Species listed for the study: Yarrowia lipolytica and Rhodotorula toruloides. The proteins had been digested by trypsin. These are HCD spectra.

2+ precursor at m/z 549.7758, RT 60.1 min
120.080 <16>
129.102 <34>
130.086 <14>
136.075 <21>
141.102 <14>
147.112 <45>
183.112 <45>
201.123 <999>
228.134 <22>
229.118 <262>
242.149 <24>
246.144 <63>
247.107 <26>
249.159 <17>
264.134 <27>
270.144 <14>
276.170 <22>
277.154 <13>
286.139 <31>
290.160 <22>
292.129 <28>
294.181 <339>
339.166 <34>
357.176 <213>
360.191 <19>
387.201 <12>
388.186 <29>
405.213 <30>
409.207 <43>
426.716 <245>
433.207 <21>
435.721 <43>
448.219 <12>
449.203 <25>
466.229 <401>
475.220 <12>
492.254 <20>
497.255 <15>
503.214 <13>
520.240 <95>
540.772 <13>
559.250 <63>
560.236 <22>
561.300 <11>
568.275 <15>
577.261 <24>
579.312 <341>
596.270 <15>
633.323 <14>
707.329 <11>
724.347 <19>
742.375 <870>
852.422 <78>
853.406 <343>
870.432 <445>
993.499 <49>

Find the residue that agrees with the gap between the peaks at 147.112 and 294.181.
The spacing of 147.069 matches phenylalanine (F), whose residue mass is 147.068.

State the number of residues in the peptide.
Length: 9 residues.

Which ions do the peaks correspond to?
y1 (147.112) | y2 (294.181) | y3 (409.207) | y4 (466.229) | y5 (579.312) | y5²⁺ (290.160) | y6 (742.375) | y7 (870.432) | y7²⁺ (435.721) | b2 (229.118) | b3 (357.176) | b4 (520.240) | b5 (633.323) | y1-H2O (129.102) | y1-NH3 (130.086) | y2-H2O (276.170) | y2-NH3 (277.154) | y4-H2O (448.219) | y4-NH3 (449.203) | y5-H2O (561.300) | y7-H2O (852.422) | y7-NH3 (853.406) | y7-H2O²⁺ (426.716) | b3-H2O (339.166) | b4-NH3 (503.214) | a2 (201.123) | precursor-H2O²⁺ (540.772) | internal LQ (242.149) | internal QY-CO (264.134) | internal IGD (286.139) | internal QY (292.129) | internal LQY (405.213) | internal IGDF (433.207) | immonium F (120.080) | immonium Y (136.075)

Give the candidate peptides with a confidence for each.
DLQYIGDFK
Probability correct: 0.99
Alternatives: -

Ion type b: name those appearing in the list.
b2, b3, b4 and b5.

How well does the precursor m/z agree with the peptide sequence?
By calculation the m/z is 549.7769, which means an error of -2.1 ppm.

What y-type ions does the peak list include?
y1, y2, y3, y4, y5, y6 and y7.